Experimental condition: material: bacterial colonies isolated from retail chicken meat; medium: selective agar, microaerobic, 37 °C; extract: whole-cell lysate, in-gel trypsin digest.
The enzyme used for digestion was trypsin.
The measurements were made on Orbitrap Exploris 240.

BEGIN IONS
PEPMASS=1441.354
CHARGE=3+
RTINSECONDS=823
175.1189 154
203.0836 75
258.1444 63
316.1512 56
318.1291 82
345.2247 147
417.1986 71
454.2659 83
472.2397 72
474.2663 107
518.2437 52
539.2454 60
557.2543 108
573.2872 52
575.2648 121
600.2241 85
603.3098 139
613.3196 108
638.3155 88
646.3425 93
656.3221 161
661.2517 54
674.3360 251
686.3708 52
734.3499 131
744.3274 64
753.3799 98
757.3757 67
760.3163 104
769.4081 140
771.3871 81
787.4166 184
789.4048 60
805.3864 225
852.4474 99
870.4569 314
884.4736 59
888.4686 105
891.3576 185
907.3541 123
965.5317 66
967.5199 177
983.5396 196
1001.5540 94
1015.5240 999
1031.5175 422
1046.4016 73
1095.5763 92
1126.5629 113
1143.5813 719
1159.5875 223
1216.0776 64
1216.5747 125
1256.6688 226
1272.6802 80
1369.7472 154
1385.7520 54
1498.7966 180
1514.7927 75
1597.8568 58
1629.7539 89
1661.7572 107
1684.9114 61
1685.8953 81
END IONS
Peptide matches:
  TTDVTGVITLPEGTEMVM[+15.9949]PGDNTDM[+15.9949]SVELIQPIAMEEGLR, probability 0.45
  TTDVTGVITLPEGTEM[+15.9949]VMPGDNTDM[+15.9949]SVELIQPIAMEEGLR, probability 0.45
The peaks do not settle the modification site.
Measured neutral mass: 4321.040 Da
Ions assigned for the leading candidate: y9 1015.5240; y10 1143.5813; b9-H2O 870.4569; b7 674.3360; y11 1256.6688; y7 805.3864; b10-H2O 983.5396; b8 787.4166; y13 1498.7966; b7-H2O 656.3221; y12 1369.7472; y1 175.1189; y3 345.2247; b8-H2O 769.4081; y5 603.3098; y6 734.3499; y22++ isotope 1216.5747; b6 575.2648; y10-NH3 1126.5629; b6-H2O 557.2543; y4 474.2663; b9 888.4686; b10 1001.5540; a7 646.3425; int(PGDNTD) 600.2241; b3 318.1291; int(AM) 203.0836; b4 417.1986; y22++ 1216.0776; int(VTG) 258.1444; y14 1597.8568; int(TDV) 316.1512; b5 518.2437